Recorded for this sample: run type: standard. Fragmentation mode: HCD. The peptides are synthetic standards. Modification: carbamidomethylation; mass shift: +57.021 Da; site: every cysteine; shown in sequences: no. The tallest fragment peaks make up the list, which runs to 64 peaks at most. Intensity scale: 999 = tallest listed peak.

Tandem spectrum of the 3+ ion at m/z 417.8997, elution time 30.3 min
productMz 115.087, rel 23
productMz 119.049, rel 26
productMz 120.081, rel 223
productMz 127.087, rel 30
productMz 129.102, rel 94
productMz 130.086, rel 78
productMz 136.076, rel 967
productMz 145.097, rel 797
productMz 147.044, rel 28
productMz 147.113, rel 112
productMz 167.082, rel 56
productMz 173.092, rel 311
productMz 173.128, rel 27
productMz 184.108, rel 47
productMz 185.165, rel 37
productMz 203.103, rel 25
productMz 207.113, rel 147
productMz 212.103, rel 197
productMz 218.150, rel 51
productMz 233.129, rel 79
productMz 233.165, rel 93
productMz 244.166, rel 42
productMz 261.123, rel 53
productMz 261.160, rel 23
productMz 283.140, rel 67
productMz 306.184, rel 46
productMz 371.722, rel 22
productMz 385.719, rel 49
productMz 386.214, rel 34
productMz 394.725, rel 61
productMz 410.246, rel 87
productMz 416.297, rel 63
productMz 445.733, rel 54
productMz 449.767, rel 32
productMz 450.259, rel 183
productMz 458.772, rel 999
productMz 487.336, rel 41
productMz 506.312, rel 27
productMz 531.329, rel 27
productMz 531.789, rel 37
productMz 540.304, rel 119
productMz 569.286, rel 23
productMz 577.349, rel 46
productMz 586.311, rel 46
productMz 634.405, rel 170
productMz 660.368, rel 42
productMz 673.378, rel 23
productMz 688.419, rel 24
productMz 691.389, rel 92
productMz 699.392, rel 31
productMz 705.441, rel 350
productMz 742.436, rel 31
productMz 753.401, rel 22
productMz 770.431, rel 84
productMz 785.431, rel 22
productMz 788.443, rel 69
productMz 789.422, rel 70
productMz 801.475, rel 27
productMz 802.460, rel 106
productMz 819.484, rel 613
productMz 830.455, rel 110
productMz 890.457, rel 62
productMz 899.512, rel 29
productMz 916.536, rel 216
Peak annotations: 458.772 y8++, 136.076 immonium Y, 145.097 a2, 819.484 y7, 705.441 y6, 173.092 b2, 120.081 immonium F, 916.536 y8, 212.103 PN internal, 450.259 y8-NH3++, 634.405 y5, 540.304 y9++, 147.113 y1, 802.460 y7-NH3, 129.102 y1-H2O, 410.246 y7++, 233.129 YP-CO internal, 130.086 y1-NH3, 283.140 PNA internal, 261.123 YP internal, 218.150 y2, 184.108 PN-CO internal, 306.184 y8+++, 586.311 PNAFR internal, 487.336 y4, 531.789 y9-NH3++, 699.392 PNAFRI internal, 899.512 y8-NH3, 688.419 y6-NH3
Peptide call: TAYPNAFRIAK
Posterior probability: 0.99
Competing matches: none close
Modifications: none | Chemical formula: C58H90N16O15 | Calculated monoisotopic mass: 1250.6772 Da | Mass error: +0.1 ppm | Measured neutral mass: 1250.677 Da